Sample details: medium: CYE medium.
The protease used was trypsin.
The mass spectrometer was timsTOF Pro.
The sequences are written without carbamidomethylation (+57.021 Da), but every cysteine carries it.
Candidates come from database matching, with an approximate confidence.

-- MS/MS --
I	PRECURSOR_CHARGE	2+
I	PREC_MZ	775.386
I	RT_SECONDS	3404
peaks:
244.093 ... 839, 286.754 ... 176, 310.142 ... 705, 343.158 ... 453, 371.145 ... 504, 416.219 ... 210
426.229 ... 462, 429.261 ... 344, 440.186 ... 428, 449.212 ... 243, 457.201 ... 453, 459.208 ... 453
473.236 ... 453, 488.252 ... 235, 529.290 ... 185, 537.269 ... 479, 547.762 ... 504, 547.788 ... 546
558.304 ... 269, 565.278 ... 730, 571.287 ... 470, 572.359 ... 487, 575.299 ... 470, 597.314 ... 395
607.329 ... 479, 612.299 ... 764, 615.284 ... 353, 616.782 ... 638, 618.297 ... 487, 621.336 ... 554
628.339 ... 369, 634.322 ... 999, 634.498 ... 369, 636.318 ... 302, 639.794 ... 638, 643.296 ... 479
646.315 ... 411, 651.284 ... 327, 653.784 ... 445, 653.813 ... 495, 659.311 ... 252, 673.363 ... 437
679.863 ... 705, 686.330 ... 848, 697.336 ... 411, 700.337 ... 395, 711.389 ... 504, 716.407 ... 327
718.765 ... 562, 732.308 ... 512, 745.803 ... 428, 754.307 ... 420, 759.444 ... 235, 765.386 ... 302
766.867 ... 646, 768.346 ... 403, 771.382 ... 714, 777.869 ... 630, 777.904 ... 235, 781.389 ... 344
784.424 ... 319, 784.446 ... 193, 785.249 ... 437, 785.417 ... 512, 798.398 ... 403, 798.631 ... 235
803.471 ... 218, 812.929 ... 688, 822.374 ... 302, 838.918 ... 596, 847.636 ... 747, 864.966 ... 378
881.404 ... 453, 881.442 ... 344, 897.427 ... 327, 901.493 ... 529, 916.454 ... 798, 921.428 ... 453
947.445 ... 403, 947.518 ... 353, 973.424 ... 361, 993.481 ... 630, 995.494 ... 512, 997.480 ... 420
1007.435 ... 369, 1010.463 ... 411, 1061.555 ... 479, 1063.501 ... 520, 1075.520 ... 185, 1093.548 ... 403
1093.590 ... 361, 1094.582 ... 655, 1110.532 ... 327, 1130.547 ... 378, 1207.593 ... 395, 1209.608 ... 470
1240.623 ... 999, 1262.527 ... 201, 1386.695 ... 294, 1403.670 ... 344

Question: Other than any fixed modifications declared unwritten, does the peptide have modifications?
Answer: No, none to report.

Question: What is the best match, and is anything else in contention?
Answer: NEVNPSKFPNLYQ
Confidence: 0.99

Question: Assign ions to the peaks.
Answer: 310.142 y2; 537.269 y4; 634.322 y5; 781.389 y6; 1093.548 y9; 1207.593 y10; 244.093 b2; 343.158 b3; 457.201 b4; 916.454 b8; 1240.623 b11; 1403.670 b12; 440.186 b4-NH3; 995.494 b9-H2O; 1110.532 b10-NH3; 612.299 b11-NH3²⁺; 1386.695 b12-NH3; 766.867 precursor-NH3²⁺; 488.252 internal PNLY

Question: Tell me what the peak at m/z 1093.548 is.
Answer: The peak at m/z 1093.548 comes from y9, that is, the last 9 residues (PSKFPNLYQ), charge 1+.

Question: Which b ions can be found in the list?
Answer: b2, b3, b4, b8, b11 and b12.